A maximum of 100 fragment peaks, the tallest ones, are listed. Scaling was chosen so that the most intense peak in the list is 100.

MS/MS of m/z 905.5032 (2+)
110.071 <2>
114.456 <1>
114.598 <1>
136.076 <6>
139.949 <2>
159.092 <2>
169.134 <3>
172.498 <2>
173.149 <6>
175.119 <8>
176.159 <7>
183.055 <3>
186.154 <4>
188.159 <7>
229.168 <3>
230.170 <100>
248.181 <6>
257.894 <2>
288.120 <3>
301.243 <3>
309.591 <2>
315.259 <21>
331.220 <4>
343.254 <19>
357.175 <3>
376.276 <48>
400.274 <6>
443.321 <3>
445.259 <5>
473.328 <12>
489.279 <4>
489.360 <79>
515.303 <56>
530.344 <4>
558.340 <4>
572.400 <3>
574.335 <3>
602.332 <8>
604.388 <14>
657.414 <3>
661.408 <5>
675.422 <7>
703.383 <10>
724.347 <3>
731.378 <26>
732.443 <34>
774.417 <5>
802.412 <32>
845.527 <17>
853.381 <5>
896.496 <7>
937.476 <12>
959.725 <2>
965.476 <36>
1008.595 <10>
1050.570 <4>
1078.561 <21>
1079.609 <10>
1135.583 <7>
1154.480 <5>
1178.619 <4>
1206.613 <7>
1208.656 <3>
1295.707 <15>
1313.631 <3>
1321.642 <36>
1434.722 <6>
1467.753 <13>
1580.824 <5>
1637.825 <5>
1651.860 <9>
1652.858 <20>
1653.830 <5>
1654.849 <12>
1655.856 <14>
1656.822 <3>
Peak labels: 136.076 is imm(Y); 230.170 is tag ion; 288.120 is int(SEA); 315.259 is a1; 343.254 is b1; 357.175 is int(IGAD); 376.276 is y1; 400.274 is b2; 489.360 is y2; 515.303 is b3; 574.335 is a4; 602.332 is b4; 604.388 is y3; 657.414 is y4-H2O; 675.422 is y4; 703.383 is a5; 731.378 is b5; 732.443 is y5; 774.417 is a6; 802.412 is b6; 845.527 is y6; 896.496 is prec-H2O++; 937.476 is a7; 965.476 is b7; 1008.595 is y7; 1050.570 is a8; 1078.561 is b8; 1135.583 is b9; 1178.619 is a10; 1206.613 is b10; 1208.656 is y9; 1295.707 is y10; 1321.642 is b11; 1434.722 is b12; 1467.753 is y12
Best hit: [TMT6plex]-IGDSEAYIGADIK[TMT6plex] 99%
Monoisotopic mass: 1808.9926 Da; Matched intensity: 77%; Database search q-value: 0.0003; Measured neutral mass: 1808.992 Da; Order not fixed by the main ion series: none

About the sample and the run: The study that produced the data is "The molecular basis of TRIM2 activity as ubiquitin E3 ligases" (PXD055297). Species in the dataset: Homo sapiens and Mus musculus. Experimental condition: method: TMT isobaric labelling, high pH reversed-phase fractionation, nanoLC-MS/MS DDA; fraction: fraction 10. Proteolysis was carried out with trypsin. Method used for fragmentation: HCD.